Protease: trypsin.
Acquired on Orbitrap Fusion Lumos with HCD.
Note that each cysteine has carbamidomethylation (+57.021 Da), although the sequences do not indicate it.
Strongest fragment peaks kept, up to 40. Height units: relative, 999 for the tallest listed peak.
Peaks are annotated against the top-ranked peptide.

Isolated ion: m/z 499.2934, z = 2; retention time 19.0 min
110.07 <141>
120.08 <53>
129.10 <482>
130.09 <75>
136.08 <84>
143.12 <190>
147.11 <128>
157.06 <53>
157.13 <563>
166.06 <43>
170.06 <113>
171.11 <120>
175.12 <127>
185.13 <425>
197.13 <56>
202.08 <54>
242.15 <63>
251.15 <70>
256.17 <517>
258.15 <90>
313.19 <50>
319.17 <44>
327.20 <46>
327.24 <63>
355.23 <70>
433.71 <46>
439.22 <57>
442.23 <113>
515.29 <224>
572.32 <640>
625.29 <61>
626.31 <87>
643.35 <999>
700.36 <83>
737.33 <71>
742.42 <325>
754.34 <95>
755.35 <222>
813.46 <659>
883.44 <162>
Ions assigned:
643.35 → y7
813.46 → y9
572.32 → y6
157.13 → a2
256.17 → b3
185.13 → b2
742.42 → y8
515.29 → y5
143.12 → int AV-CO
175.12 → y1
171.11 → int AV
258.15 → y5^2
355.23 → b4
327.24 → a4
242.15 → int AVA
197.13 → int PV
319.17 → y3
Best hit: AIAVAGPVSGR 99%
Monoisotopic mass: 996.5716 Da; Mass error: +0.6 ppm; Cleavages seen: 7 of 10; Neutral mass: 996.572 Da; Termini: one end was not made by the enzyme; Residues the ladder does not order: A1-I2, P7-V8, S9-G10